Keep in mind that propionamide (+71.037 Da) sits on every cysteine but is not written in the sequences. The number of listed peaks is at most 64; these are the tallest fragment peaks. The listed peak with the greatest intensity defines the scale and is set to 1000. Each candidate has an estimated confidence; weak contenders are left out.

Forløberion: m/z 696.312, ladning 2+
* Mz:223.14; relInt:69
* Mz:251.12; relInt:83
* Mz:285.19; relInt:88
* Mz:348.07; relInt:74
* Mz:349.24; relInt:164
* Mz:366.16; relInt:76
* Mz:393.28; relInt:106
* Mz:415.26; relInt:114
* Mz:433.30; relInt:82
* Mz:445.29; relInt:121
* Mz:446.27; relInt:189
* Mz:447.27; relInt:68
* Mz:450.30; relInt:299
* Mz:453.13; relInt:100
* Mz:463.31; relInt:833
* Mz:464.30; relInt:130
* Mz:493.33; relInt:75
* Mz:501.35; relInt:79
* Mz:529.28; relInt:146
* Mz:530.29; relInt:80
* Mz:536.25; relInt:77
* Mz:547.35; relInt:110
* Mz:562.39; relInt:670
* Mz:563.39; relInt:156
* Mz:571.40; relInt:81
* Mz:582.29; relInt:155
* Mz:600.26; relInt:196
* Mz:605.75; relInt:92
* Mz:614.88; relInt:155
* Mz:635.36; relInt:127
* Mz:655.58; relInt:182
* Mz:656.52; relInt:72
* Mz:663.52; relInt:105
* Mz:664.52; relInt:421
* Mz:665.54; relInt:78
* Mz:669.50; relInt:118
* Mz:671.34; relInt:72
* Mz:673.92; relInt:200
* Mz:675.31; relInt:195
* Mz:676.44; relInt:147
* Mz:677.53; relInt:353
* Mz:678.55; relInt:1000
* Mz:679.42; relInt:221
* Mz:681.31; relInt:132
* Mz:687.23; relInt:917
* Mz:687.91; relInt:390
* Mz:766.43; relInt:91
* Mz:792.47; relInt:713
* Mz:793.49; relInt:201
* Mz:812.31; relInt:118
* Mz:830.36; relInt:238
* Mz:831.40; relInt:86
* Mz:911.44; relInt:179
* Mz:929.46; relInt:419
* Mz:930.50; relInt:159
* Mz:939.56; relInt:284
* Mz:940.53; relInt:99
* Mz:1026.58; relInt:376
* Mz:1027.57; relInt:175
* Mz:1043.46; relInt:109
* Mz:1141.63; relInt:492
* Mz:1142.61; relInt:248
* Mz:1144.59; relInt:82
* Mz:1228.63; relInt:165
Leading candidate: YSDSM(ox)VMVNTTK (0.99)
PTMs: oxidation on M5
Theoretical neutral mass: 1390.6109 Da
From protein: Polyribonucleotide nucleotidyltransferase (pnp, Q18BI4)
Position in protein: 35-46
Taxon: Clostridioides difficile
Ion assignments:
* Mz:223.14; relInt:69; id:a2+
* Mz:251.12; relInt:83; id:b2+
* Mz:285.19; relInt:88; id:none
* Mz:348.07; relInt:74; id:b3-H2O+
* Mz:349.24; relInt:164; id:y3+
* Mz:366.16; relInt:76; id:b3+
* Mz:393.28; relInt:106; id:none
* Mz:415.26; relInt:114; id:none
* Mz:433.30; relInt:82; id:none
* Mz:445.29; relInt:121; id:y4-H2O+
* Mz:446.27; relInt:189; id:y4-NH3+
* Mz:447.27; relInt:68; id:y4-NH3+ 13C
* Mz:450.30; relInt:299; id:none
* Mz:453.13; relInt:100; id:b4+
* Mz:463.31; relInt:833; id:y4+
* Mz:464.30; relInt:130; id:y4+ 13C
* Mz:493.33; relInt:75; id:none
* Mz:501.35; relInt:79; id:none
* Mz:529.28; relInt:146; id:none
* Mz:530.29; relInt:80; id:none
* Mz:536.25; relInt:77; id:none
* Mz:547.35; relInt:110; id:none
* Mz:562.39; relInt:670; id:y5+
* Mz:563.39; relInt:156; id:y5+ 13C
* Mz:571.40; relInt:81; id:y10++
* Mz:582.29; relInt:155; id:b5-H2O+
* Mz:600.26; relInt:196; id:b5+
* Mz:605.75; relInt:92; id:none
* Mz:614.88; relInt:155; id:y11++
* Mz:635.36; relInt:127; id:none
* Mz:655.58; relInt:182; id:none
* Mz:656.52; relInt:72; id:none
* Mz:663.52; relInt:105; id:none
* Mz:664.52; relInt:421; id:none
* Mz:665.54; relInt:78; id:none
* Mz:669.50; relInt:118; id:none
* Mz:671.34; relInt:72; id:a6+
* Mz:673.92; relInt:200; id:none
* Mz:675.31; relInt:195; id:none
* Mz:676.44; relInt:147; id:none
* Mz:677.53; relInt:353; id:none
* Mz:678.55; relInt:1000; id:none
* Mz:679.42; relInt:221; id:none
* Mz:681.31; relInt:132; id:b6-H2O+
* Mz:687.23; relInt:917; id:precursor-H2O++
* Mz:687.91; relInt:390; id:none
* Mz:766.43; relInt:91; id:none
* Mz:792.47; relInt:713; id:y7+
* Mz:793.49; relInt:201; id:y7+ 13C
* Mz:812.31; relInt:118; id:b7-H2O+
* Mz:830.36; relInt:238; id:b7+
* Mz:831.40; relInt:86; id:b7+ 13C
* Mz:911.44; relInt:179; id:b8-H2O+
* Mz:929.46; relInt:419; id:b8+
* Mz:930.50; relInt:159; id:b8+ 13C
* Mz:939.56; relInt:284; id:y8+
* Mz:940.53; relInt:99; id:y8+ 13C
* Mz:1026.58; relInt:376; id:y9+
* Mz:1027.57; relInt:175; id:y9+ 13C
* Mz:1043.46; relInt:109; id:b9+
* Mz:1141.63; relInt:492; id:y10+
* Mz:1142.61; relInt:248; id:y10+ 13C
* Mz:1144.59; relInt:82; id:b10+
* Mz:1228.63; relInt:165; id:y11+

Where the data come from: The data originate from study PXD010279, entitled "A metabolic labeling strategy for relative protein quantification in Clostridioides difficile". Species sampled: Clostridioides difficile 630. Cytosolic protein from sonicated cells, 14N sample mixed 1:1 with 15N heavy standard, SDS-PAGE with 10 gel slices, in-gel trypsin digestion, iRT peptides; nanoLC C18 80 min gradient, LTQ Orbitrap Velos Pro, top-20 DDA. Sample conditions: strain: 630Δerm; material: cells; extract: cytosolic protein fraction; medium: brain heart infusion (BHI) complex medium; time: late exponential phase; internal standard: 15N-labelled cells grown on 15N-CDCM. Digestion enzyme: trypsin. The measurements used LTQ Orbitrap Velos as the mass spectrometer and CID for fragmentation. MS2 resolution: low (0.5 m/z tolerance).